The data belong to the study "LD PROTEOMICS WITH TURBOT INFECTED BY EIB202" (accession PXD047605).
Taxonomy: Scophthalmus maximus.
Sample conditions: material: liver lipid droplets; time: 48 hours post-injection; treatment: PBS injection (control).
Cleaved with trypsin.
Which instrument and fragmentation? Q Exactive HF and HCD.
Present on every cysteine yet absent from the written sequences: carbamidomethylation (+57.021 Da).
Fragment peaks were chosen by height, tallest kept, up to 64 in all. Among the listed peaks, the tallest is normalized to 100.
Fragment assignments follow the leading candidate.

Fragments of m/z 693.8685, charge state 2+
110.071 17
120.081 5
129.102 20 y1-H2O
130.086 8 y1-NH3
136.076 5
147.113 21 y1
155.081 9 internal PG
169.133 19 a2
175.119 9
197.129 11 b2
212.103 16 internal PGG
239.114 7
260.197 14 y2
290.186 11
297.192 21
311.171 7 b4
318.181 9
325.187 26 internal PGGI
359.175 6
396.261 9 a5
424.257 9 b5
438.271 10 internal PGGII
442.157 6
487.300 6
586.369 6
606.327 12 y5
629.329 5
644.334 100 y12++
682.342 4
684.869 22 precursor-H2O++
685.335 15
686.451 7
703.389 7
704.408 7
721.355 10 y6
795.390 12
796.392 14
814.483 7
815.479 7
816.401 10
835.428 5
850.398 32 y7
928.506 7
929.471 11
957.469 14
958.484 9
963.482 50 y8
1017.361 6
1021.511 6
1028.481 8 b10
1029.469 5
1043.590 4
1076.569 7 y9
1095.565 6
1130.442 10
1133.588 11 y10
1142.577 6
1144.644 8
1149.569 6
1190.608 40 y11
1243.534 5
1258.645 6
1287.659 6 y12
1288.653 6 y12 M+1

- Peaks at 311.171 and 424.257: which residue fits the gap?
  The gap is 113.086, which matches leucine or isoleucine (L/I), residue mass 113.084.

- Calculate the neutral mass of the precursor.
  1385.722 Da, obtained as 2 × (m/z − 1.00728).

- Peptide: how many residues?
  Peptide length = 13 residues.

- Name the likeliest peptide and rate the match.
  VPGGIIEDSCVLK
How sure: 99%
Other possibilities: none found

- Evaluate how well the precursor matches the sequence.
  That is an error of 0.0 ppm, since the calculated m/z is 693.8685.

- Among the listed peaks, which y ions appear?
  y1, y2, y5, y6, y7, y8, y9, y10, y11 and y12.

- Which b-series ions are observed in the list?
  b2, b4, b5 and b10.

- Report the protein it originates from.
  T-complex protein 1 subunit gamma (SMAX5B_003190, A0A2U9CX66), residues 203 to 215 (shared; other genes: 1).